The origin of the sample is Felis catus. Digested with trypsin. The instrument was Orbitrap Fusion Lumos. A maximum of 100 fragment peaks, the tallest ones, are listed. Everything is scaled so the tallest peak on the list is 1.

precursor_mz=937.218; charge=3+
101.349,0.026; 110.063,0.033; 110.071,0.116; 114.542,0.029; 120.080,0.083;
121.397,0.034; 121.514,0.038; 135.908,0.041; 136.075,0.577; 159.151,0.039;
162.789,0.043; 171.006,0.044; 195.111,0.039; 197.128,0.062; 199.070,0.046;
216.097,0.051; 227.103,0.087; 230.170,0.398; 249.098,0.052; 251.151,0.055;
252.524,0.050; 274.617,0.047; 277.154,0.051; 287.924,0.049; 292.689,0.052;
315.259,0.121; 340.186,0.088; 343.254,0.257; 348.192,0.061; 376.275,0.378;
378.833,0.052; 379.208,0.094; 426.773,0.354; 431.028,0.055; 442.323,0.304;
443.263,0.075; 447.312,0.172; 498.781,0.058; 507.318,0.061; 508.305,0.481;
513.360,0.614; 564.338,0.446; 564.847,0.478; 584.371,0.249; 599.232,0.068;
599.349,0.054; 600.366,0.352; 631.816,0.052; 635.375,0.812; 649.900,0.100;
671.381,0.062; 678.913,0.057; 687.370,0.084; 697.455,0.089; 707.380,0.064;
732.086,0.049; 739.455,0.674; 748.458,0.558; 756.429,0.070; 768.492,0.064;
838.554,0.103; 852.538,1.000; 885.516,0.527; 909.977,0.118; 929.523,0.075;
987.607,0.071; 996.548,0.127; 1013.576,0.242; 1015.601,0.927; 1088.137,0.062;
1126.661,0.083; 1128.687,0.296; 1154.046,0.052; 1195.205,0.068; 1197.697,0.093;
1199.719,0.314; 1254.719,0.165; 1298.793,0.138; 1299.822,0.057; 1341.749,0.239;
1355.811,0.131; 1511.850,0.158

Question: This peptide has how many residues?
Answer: Its length is 23 residues.

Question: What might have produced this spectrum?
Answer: [TMT6plex]-IVAPELYIAVGISGAIQHLAGMK[TMT6plex]
How sure: 99%

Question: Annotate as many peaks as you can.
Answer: 852.538 = b6 | 1015.601 = b7 | 635.375 = y4 | 739.455 = b5 | 513.360 = b3 | 136.075 = imm(Y) | 748.458 = y5 | 885.516 = y6 | 564.338 = y3 | 230.170 = intact tag | 376.275 = y1 | 1199.719 = b9 | 442.323 = b2 | 1128.687 = b8 | 343.254 = b1 | 1013.576 = y7 | 1341.749 = y11 | 1254.719 = y10 | 1511.850 = y13 | 1298.793 = b10 | 1355.811 = b11 | 996.548 = y7-NH3 | 315.259 = a1 | 110.071 = imm(H) | 379.208 = internal-IQH | 1197.697 = y9 | 340.186 = internal-PEL | 227.103 = internal-PE | 687.370 = internal-PELYIA | 1126.661 = y8 | 443.263 = y6^2 | 987.607 = a7 | 756.429 = y13^2 | 1088.137 = b19^2 | 671.381 = y11^2 | 348.192 = internal-YIA | 507.318 = y2 | 498.781 = y7-NH3^2 | 251.151 = internal-HL | 599.349 = y9^2 | 216.097 = internal-SGA | 277.154 = internal-LY

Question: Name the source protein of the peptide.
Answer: Electron transfer flavoprotein subunit alpha, mitochondrial (ETFA, A0ABI7Y222), residues 354 to 376.

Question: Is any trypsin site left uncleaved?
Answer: Zero.

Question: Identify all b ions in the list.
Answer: b1, b2, b3, b5, b6, b7, b8, b9, b10, b11 and b19.

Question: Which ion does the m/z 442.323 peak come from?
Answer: m/z 442.323 is due to b2, that is, the first 2 residues (IV), charge 1+.